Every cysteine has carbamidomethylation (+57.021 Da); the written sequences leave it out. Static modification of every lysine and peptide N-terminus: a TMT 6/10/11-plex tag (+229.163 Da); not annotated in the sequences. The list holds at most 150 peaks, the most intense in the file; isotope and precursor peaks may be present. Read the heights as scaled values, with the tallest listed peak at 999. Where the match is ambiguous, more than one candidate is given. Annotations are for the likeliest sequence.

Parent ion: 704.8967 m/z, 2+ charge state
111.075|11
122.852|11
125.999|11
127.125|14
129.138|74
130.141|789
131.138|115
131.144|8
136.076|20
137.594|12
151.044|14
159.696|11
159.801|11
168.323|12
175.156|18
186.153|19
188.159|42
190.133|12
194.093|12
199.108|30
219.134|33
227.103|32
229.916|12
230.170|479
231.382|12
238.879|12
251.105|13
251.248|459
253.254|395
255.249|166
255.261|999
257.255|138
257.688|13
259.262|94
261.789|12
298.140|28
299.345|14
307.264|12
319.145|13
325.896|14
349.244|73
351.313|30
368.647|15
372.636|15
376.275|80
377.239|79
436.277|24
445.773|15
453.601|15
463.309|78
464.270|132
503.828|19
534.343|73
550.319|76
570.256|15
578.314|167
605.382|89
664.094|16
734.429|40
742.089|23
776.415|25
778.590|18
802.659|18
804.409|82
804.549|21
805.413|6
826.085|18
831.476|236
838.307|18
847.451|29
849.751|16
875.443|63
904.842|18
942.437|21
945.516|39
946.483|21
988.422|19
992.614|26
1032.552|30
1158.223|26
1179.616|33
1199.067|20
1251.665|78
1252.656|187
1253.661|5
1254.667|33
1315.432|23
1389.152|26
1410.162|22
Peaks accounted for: 376.275 = y(1) +K, 463.309 = y(2) +S, 534.343 = y(3) +A, 605.382 = y(4) +A, 734.429 = y(5) +E, 831.476 = y(6) +P, 945.516 = y(7) +N, 1032.552 = y(8) +S, 377.239 = b(1) +F, 464.270 = b(2) +S, 578.314 = b(3) +N, 804.409 = b(5) +PE, 875.443 = b(6) +A, 946.483 = b(7) +A, 349.244 = a(1), 436.277 = a(2), 550.319 = a(3), 776.415 = a(5), 847.451 = a(6), 298.140 = internal PEA, 230.170 = cleaved tag, 127.125 = tag reporter, 129.138 = tag reporter, 130.141 = tag reporter, 131.138 = tag reporter, 131.144 = tag reporter, 805.413 = b(5) M+1
Candidate: FSNPEAASK
How sure: secure, 99%
Formula: C57[13C]8H103N13[15N]2O19; Calculated mass: 1407.7764 Da; Bond coverage: 8 of 8; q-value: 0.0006; Order taken from the database: none

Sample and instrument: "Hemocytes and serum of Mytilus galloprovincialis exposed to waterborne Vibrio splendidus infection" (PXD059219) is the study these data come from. The material is from Mytilus galloprovincialis. Recorded for this sample: run type: fraction series; material: hemocytes; tmt mix: 5 control and 5 Vibrio splendidus infected pools; fraction: high pH fraction 5. Protein cleavage by trypsin. Acquired on LTQ Orbitrap Elite.